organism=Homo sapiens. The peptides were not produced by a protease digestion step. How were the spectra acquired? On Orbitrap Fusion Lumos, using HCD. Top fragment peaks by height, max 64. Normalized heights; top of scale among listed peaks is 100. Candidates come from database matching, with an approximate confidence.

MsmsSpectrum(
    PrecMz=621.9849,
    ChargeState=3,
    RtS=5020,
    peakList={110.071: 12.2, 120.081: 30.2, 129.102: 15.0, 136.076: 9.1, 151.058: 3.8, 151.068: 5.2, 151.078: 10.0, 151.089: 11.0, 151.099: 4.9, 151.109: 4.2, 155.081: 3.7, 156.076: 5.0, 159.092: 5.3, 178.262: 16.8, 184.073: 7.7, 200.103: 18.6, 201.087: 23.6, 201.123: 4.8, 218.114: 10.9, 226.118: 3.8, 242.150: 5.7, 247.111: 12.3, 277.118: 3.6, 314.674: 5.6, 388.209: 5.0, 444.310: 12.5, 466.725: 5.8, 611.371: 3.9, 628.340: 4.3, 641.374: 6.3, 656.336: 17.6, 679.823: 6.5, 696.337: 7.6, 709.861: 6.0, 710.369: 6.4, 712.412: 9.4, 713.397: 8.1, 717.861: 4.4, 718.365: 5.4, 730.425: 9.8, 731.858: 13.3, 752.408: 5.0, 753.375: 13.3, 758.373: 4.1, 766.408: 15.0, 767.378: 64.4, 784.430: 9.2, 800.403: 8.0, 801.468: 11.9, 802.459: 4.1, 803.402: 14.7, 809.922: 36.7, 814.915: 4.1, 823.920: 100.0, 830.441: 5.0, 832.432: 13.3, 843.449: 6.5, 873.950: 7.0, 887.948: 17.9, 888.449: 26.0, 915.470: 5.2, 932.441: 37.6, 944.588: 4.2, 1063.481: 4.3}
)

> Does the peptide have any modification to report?
Negative.

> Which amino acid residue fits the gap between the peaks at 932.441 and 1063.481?
The distance between the peaks is 131.040, which fits the residue mass of methionine (M), 131.040.

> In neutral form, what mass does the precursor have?
M = (m/z − 1.00728) × 3 = 1862.933 Da.

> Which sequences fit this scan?
  DGVREVFEMATRAALQA (99%)

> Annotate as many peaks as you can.
120.08 [imm F], 200.10 [y2-H2O+], 201.09 [y2-NH3+], 218.11 [y2+], 242.15 [internal-LQ], 277.12 [internal-FE], 466.73 [b8++], 628.34 [a6+], 656.34 [b6+], 696.34 [b12++], 709.86 [y13-H2O++], 710.37 [y13-H2O++ 13C], 712.41 [y7-H2O+], 713.40 [y7-NH3+], 730.43 [y7+], 731.86 [b13++], 758.37 [b14-H2O++], 767.38 [b14++], 784.43 [y8-NH3+], 801.47 [y8+], 803.40 [b7+], 814.92 [b15-H2O++], 823.92 [b15++], 887.95 [b16++], 888.45 [b16++ 13C], 915.47 [y9-NH3+], 932.44 [b8+], 1063.48 [b9+]

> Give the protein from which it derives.
Transforming protein RhoA (RHOA, P61586), residues 165 to 181.

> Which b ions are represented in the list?
b6, b7, b8, b9, b12, b13, b14, b15 and b16.

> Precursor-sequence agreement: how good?
Theoretical m/z 621.9842; mass error +1.1 ppm.